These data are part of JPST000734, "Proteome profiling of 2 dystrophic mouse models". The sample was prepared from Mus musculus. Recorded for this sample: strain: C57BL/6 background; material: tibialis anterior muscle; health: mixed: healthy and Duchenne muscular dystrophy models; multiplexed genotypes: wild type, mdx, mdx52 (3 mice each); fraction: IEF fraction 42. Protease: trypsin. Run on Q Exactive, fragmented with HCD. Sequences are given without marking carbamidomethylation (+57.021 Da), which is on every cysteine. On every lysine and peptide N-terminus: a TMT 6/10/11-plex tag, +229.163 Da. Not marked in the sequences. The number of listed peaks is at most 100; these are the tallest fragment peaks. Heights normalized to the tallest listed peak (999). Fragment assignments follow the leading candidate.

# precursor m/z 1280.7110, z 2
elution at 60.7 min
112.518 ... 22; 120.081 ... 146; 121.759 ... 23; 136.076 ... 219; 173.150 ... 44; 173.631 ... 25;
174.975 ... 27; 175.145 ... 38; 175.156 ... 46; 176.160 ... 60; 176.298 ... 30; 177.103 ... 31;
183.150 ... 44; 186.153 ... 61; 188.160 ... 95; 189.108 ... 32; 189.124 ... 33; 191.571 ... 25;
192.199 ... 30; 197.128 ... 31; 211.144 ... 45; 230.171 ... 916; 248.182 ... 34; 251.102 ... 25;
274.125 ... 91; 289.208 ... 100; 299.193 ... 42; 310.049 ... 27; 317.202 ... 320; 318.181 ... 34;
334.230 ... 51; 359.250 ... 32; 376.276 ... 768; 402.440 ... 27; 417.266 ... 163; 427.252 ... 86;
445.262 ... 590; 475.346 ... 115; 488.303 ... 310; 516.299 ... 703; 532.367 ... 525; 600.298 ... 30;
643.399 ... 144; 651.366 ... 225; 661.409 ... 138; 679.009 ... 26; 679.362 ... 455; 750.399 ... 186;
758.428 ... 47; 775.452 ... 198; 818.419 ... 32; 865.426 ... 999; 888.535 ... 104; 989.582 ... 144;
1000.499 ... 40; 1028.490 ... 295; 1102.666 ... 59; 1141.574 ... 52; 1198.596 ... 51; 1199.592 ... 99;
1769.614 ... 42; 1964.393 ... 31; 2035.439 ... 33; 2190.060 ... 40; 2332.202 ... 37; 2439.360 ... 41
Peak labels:
ion	m/z
immonium F	120.081
immonium Y	136.076
intact tag	230.171
a1	289.208
b1	317.202
int(IGF)	318.181
y1-NH3	359.250
y1	376.276
a2	417.266
b2-H2O	427.252
b2	445.262
y2	475.346
a3	488.303
b3	516.299
y3	532.367
y4-H2O	643.399
a4	651.366
y4	661.409
b4	679.362
b5	750.399
y5-NH3	758.428
y5	775.452
b6	865.426
y6	888.535
y7	989.582
a7	1000.499
b7	1028.490
y8	1102.666
b8	1141.574
b9	1198.596
Peptide candidates:
* SQAYADYIGFILTLNEGVK - 0.99
Formula: C113[13C]8H188N24[15N]2O34
Mass error: +3.3 ppm
Explained intensity: 85%
Backbone bonds with an ion: 17 of 18
Protein: Serine/threonine-protein phosphatase 2A activator (Ptpa, P58389)
Protein positions: 42-60
Order not shown by the fragments: F10-I11